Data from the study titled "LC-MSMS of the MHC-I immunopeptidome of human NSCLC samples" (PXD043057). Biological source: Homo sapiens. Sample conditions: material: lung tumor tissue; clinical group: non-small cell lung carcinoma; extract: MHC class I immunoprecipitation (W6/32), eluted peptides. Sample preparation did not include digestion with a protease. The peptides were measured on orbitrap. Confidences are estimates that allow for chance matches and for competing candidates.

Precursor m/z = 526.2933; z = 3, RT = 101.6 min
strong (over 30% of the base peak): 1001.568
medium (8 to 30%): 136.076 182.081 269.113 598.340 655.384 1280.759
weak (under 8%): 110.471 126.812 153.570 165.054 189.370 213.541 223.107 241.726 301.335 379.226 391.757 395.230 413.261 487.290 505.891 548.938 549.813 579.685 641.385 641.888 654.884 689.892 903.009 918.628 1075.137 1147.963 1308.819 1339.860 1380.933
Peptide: RRFSPIPFPPLSY (99%)
Mods: none | Bond coverage: 6 of 12 | From protein: Pre-mRNA-processing-splicing factor 8 (PRPF8, Q6P2Q9) | Protein positions: 820-832 | Organism: Homo sapiens
Peak labels: 136.076 (immonium Y); 182.081 (y1); 269.113 (y2); 379.226 (b6^2+); 395.230 (internal-SPIP); 549.813 (b9^2+); 598.340 (b10^2+); 654.884 (b11^2+); 689.892 (b12-NH3^2+); 1001.568 (b8)